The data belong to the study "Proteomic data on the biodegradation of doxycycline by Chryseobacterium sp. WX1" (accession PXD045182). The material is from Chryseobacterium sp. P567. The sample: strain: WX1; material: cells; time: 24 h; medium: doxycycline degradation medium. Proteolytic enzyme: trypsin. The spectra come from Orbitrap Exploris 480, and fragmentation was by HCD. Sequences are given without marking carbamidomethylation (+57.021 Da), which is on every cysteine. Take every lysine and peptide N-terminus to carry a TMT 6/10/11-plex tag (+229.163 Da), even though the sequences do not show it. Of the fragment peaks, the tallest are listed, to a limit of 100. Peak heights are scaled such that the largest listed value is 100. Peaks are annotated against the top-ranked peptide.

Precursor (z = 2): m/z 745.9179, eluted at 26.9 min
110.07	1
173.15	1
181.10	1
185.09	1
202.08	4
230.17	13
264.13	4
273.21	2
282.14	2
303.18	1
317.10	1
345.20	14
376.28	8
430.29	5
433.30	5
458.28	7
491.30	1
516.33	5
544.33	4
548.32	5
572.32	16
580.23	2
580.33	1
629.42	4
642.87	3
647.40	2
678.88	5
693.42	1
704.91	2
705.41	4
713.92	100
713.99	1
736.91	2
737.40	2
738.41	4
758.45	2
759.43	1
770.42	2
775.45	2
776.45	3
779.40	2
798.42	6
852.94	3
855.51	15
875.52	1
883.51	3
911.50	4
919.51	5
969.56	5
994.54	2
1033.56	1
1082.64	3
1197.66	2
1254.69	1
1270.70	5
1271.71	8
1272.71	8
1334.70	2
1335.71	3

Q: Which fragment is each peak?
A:
376.28	y1
433.30	y2
580.33	y3
693.42	y4
919.51	y6
1033.56	y7
345.20	b1
458.28	b2
572.32	b3
798.42	b5
911.50	b6
516.33	y3-CH4SO
629.42	y4-CH4SO
855.51	y6-CH4SO
969.56	y7-CH4SO
1082.64	y8-CH4SO
994.54	b7-CH4SO
430.29	a2
544.33	a3
770.42	a5
883.51	a6
713.92	prec-CH4SO++
736.91	prec-H2O++
737.40	prec-NH3++
230.17	whole tag

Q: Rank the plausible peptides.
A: DINPELM(+15.99)GK [99%]

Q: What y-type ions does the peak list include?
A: y1, y2, y3, y4, y6 and y7.